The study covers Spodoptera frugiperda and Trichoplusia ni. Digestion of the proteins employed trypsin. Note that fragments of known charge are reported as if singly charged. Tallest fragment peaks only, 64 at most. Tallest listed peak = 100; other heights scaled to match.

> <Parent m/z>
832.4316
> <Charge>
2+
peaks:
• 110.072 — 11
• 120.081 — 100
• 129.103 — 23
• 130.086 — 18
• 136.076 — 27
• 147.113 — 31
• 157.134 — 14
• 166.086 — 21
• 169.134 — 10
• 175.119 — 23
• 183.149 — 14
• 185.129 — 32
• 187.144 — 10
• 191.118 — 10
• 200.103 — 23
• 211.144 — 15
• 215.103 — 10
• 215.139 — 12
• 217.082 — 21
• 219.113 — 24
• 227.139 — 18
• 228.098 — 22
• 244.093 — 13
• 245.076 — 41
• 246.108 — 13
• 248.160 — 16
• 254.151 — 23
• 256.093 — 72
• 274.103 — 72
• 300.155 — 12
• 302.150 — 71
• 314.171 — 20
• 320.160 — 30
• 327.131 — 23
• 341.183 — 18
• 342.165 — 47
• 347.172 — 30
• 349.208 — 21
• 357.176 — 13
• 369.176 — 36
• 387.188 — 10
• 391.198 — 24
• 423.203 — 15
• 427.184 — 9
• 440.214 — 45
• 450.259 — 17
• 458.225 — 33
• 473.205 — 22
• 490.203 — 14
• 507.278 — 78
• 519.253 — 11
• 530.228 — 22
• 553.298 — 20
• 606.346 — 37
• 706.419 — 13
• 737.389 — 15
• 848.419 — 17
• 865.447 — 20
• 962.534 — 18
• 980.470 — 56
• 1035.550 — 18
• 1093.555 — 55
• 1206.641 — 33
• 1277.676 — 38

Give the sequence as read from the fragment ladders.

Taking the precursor at m/z 832.4316 with its charge of 2+, we get a neutral mass of 1662.849 Da.

y series, read from the C-terminus, beginning at water plus a proton (19.018):
y1 147.113: +128.095 = K
y2 248.160: +101.047 = T
y3 349.208: +101.048 = T
y4 450.259: +101.051 = T
y5 507.278: +57.019 = G
y6 606.346: +99.068 = V
y7 737.389: +131.043 = M
y8 865.447: +128.058 = Q
y9 980.470: +115.023 = D
y10 1093.555: +113.085 = L/I
y11 1206.641: +113.086 = L/I
y12 1277.676: +71.035 = A
Between the last y ion and the whole peptide (MH+): 386.18 = a stretch that the mass alone does not identify

Starting from a proton (1.007), the b series reads from the N-terminus:
b? 274.103: +273.096 = a gap that may be C(+57.02) + L/I, or S + W (this step gives no order)
b? 387.188: +113.085 = L/I
b? 458.225: +71.037 = A

The steps fix <gap 273.096>LALLDQMVGTTTK, where a mass stands for residues that they leave open. L = Leu or Ile.

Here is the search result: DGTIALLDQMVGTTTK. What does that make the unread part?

Gap 273.096 -> DGT (273.096)
The whole peptide comes to 1662.850 Da, against 1662.849 measured.

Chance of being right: 0.99
Annotated peaks: 147.113 = y1; 248.160 = y2; 349.208 = y3; 450.259 = y4; 507.278 = y5; 606.346 = y6; 737.389 = y7; 865.447 = y8; 980.470 = y9; 1093.555 = y10; 1206.641 = y11; 1277.676 = y12; 274.103 = b3; 387.188 = b4; 458.225 = b5; 129.103 = y1-H2O; 130.086 = y1-NH3; 848.419 = y8-NH3; 256.093 = b3-H2O; 369.176 = b4-H2O; 440.214 = b5-H2O; 553.298 = b6-H2O; 246.108 = a3; 157.134 = internal IA-CO; 185.129 = internal IA; 187.144 = internal TI-CO; 215.139 = internal TI; 244.093 = internal DQ; 357.176 = internal LDQ